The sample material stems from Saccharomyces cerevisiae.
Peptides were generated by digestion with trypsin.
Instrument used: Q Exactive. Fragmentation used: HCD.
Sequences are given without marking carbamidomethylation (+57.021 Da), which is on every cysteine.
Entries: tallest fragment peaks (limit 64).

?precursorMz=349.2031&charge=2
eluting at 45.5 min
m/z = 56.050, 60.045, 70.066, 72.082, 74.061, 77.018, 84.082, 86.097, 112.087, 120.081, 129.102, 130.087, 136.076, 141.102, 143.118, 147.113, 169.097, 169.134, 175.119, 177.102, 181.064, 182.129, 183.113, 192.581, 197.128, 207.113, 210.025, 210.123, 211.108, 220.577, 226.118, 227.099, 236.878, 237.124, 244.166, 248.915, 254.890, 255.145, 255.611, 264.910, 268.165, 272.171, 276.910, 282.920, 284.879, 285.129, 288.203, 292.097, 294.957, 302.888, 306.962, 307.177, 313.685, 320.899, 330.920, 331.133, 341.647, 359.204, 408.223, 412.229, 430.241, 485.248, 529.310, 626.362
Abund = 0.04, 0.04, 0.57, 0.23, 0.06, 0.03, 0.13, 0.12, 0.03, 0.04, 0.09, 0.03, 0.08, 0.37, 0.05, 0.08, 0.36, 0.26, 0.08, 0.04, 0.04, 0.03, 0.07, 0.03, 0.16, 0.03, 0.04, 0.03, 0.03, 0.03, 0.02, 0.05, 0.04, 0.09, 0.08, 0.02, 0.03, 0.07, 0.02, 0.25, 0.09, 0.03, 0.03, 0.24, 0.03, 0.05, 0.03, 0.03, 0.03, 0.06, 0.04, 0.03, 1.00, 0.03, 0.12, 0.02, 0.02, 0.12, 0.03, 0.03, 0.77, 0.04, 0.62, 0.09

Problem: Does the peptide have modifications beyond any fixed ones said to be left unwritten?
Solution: No, nothing to report.

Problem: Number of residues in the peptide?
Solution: Its length is 7 residues.

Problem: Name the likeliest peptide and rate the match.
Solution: APVASPR
Reliability: 99%

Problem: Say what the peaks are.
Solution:
- 313.685: y6^2
- 430.241: y4
- 529.310: y5
- 70.066: Imm-P
- 141.102: a2
- 169.097: b2
- 169.134: int(PV-CO)
- 72.082: Imm-V
- 197.128: int(PV)
- 359.204: y3
- 626.362: y6
- 268.165: b3
- 175.119: y1
- 255.145: y2-NH3
- 60.045: Imm-S
- 112.087: Imm-R-NH3
- 272.171: y2
- 207.113: y4-NH3^2
- 412.229: y4-H2O
- 408.223: b5-H2O

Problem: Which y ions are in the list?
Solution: y1, y2, y3, y4, y5 and y6.

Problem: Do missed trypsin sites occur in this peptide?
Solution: No site was missed.